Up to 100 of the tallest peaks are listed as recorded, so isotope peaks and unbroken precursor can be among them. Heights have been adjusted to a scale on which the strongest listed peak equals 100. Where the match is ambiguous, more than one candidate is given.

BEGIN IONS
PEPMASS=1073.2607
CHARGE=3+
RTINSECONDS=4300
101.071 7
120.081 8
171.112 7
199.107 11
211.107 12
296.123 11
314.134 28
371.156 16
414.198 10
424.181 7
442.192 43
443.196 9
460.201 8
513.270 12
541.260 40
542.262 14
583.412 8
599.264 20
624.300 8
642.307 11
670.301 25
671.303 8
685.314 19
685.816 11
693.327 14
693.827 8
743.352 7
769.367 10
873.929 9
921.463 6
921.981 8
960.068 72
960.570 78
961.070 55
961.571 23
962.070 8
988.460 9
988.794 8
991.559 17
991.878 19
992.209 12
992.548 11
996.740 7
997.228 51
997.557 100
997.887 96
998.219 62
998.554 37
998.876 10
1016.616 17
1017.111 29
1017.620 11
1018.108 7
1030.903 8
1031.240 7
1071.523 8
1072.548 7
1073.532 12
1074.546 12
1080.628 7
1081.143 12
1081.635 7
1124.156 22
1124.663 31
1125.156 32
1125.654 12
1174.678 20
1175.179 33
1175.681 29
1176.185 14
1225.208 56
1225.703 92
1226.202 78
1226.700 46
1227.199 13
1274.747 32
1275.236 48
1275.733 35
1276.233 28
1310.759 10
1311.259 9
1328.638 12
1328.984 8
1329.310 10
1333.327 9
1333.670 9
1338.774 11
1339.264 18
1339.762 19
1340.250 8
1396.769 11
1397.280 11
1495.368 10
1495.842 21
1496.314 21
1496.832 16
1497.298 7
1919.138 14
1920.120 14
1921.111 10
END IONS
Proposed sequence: [+42.0106]-SVPTDGAVTTSQIPASEQETLVRPKPLLLK (0.90)
Elemental formula: C142H241N37O47
Monoisotopic mass: 3216.7606 Da
Error: -0.1 ppm
Matched intensity: 65%
Bonds covered: 11 of 29
Protein: E3 ubiquitin-protein ligase Mdm2 (MDM2, Q00987)
Neutral mass: 3216.760 Da
Order taken from the database: S1-V2, P3-D5, P14-K25, P26-K30
Fragment matches: y5 (583.412), y17 (1919.138), y17++ (960.068), y18++ (1016.616), y19++ (1080.628), y20++ (1124.156), y21++ (1174.678), y22++ (1225.208), y23++ (1274.747), y25++ (1338.774), y28+++ (997.228), b6 (599.264), b7 (670.301), b8 (769.367), b2-H2O (211.107), a7 (642.307), int. PTD-H2O (296.123), int. PTD (314.134), int. PTDG (371.156), int. PTDGA (442.192), int. PTDGAV (541.260), Q immonium (101.071), int. PTDGA 13C (443.196), int. PTDGAV 13C (542.262), b7 13C (671.303), y17++ 13C (960.570), y17++ 13C2 (961.070), y17++ 13C3 (961.571), y28+++ 13C (997.557), y28+++ 13C2 (997.887), y28+++ 13C3 (998.219), y18++ 13C (1017.111), y18++ 13C2 (1017.620), y20++ 13C (1124.663), y20++ 13C2 (1125.156), y20++ 13C3 (1125.654), y21++ 13C (1175.179), y21++ 13C2 (1175.681), y21++ 13C3 (1176.185), y22++ 13C (1225.703), y22++ 13C2 (1226.202), y22++ 13C3 (1226.700)

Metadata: Sampled organism(s): Homo sapiens. Ion dissociation was performed by HCD.